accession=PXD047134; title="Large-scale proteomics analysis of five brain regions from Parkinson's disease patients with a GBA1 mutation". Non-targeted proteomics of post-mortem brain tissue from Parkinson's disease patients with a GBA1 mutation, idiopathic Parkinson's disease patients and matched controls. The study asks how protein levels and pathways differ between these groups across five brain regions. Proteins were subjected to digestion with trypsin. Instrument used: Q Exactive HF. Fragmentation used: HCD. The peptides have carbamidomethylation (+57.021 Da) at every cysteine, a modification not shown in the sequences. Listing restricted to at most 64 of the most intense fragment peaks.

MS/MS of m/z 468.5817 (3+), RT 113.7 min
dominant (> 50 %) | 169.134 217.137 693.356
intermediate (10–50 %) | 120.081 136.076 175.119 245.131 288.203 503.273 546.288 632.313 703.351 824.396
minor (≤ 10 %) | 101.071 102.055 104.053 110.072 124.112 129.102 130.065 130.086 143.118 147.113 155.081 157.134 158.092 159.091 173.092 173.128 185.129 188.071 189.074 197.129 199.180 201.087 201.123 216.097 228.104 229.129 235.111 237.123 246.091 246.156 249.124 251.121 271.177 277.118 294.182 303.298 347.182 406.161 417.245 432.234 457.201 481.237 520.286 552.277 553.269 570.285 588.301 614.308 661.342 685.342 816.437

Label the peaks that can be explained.
175.119,y1
246.156,y2
432.234,y3
503.273,y4
632.313,y5
703.351,y6
816.437,y7
201.123,b2
588.301,b6
158.092,y1-NH3
229.129,y2-NH3
614.308,y5-H2O
685.342,y6-H2O
570.285,b6-H2O
173.128,a2
102.055,imm(E)
159.091,imm(W)

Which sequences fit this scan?
LSNTTAIAEAWAR
Reliability: 0.99

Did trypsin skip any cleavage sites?
None were missed.